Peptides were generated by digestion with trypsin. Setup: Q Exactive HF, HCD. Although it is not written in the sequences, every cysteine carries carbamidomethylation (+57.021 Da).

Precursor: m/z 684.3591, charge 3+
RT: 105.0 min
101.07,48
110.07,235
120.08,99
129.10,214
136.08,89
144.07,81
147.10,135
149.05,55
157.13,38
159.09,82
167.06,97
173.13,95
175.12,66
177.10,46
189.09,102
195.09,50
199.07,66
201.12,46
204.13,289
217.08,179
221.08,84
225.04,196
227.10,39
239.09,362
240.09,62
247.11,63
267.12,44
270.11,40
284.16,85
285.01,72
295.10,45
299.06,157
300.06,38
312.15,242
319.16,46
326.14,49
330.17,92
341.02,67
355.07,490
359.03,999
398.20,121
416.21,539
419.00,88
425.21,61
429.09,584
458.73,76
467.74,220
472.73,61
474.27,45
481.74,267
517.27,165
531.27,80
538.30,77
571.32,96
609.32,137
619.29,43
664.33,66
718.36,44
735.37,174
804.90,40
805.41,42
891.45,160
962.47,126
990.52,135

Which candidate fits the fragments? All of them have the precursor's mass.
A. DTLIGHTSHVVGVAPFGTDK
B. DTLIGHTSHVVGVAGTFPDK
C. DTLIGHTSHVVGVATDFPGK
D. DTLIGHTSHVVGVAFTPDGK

Pick D, DTLIGHTSHVVGVAFTPDGK.

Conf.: 0.99
Annotated peaks:
immonium H	110.07
immonium F	120.08
y1-H2O	129.10
a2	189.09
b2-H2O	199.07
y2	204.13
b2	217.08
internal-PDG	270.11
b3-H2O	312.15
y3	319.16
internal-HTS	326.14
b3	330.17
y4-H2O	398.20
y4	416.21
internal-TSHV	425.21
b9-H2O^2	472.73
b9^2	481.74
y5	517.27
b10^2	531.27
b12^2	609.32
y6	664.33
y7	735.37
y16^2	804.90
y9	891.45
b9	962.47
y10	990.52